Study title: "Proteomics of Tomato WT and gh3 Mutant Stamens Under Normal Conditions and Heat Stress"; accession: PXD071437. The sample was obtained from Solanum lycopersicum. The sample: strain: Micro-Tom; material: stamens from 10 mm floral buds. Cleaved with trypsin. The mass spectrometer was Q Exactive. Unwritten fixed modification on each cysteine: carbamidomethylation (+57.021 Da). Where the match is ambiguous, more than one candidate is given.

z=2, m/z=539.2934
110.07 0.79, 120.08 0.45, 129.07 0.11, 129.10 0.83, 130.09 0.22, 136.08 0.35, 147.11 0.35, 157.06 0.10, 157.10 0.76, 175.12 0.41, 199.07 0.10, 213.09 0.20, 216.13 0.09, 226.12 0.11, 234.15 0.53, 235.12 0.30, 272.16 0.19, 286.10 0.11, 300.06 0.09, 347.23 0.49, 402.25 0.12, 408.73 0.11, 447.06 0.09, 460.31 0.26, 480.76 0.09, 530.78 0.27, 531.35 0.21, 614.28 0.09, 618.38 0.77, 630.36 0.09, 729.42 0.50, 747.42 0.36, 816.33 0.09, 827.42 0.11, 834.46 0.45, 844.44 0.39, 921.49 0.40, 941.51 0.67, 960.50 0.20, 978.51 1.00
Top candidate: VGSSESALLSK, almost certain
Mods: none
Elemental formula: C45H80N12O18
Theoretical neutral mass: 1076.5714 Da
Cleavages seen: 10 of 10
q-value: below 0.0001
Protein's organism: Solanum lycopersicum
Measured neutral mass: 1076.572 Da
Annotation: 129.10 is a2; 130.09 is y1-NH3; 147.11 is y1; 157.10 is b2; 216.13 is a3; 226.12 is b3-H2O; 234.15 is y2; 272.16 is int(SAL); 347.23 is y3; 408.73 is y8-H2O(2+); 460.31 is y4; 480.76 is y10-H2O(2+); 530.78 is precursor-NH3(2+); 531.35 is y5; 618.38 is y6; 729.42 is y7-H2O; 747.42 is y7; 834.46 is y8; 844.44 is b9; 921.49 is y9; 960.50 is y10-H2O; 978.51 is y10